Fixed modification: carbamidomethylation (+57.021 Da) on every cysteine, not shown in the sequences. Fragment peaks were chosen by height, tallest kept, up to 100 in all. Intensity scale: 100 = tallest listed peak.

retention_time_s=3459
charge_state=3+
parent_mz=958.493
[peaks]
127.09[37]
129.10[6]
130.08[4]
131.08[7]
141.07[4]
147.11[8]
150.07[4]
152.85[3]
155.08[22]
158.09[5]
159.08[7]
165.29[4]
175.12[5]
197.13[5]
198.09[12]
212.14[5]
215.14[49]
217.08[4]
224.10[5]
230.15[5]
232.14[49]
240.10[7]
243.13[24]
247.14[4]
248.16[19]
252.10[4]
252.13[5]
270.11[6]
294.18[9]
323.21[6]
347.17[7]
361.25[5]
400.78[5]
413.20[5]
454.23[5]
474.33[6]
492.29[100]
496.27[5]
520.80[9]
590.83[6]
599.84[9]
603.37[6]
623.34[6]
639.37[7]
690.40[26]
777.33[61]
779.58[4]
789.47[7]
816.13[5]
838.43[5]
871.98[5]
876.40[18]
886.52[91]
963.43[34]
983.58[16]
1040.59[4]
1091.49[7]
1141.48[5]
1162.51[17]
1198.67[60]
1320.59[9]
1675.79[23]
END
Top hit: [+42.0106]-SLARELSGTIKEILGTAQSVGCNVDGR
Conf.: good, 90%
Mods: acetylation on the N-terminus; Elemental formula: C119H205N37O43S; Calculated mass: 2872.4713 Da; Observed mass: 2872.457 Da; Order not fixed by the main ion series: S1-L2, A3-K11, E12-L14, G15-T16, G21-V24
Assigned peaks:
175.12  y(1)
232.14  y(2)
347.17  y(3)
777.33  y(7)
876.40  y(8)
963.43  y(9)
1091.49  y(10)
1162.51  y(11)
1320.59  y(13)
1675.79  y(16)
243.13  b(2)
1198.67  b(11)
599.84  b(11)(2+)
158.09  y(1)-NH3
838.43  b(8)-H2O
590.83  b(11)-H2O(2+)
215.14  a(2)
131.08  int. GT-CO
141.07  int. GT-H2O
159.08  int. GT

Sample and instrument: Organism of origin: Homo sapiens. Systematic proteome study of primary human endothelial cells and fibroblasts activated with interleukin 1-beta, fractionated into secreted, cytoplasmic and nuclear proteins to define cell type-specific inflammatory signatures. This dataset holds the nuclear protein fraction of stimulated endothelial cells (HUVEC). Sample conditions: strain: HUVEC (primary human umbilical vein endothelial cells); material: endothelial cells; treatment: interleukin 1-beta; extract: nuclear protein fraction; method: label-free DDA, Q Exactive. Peptides were generated by digestion with trypsin. Precursor fragmentation: HCD.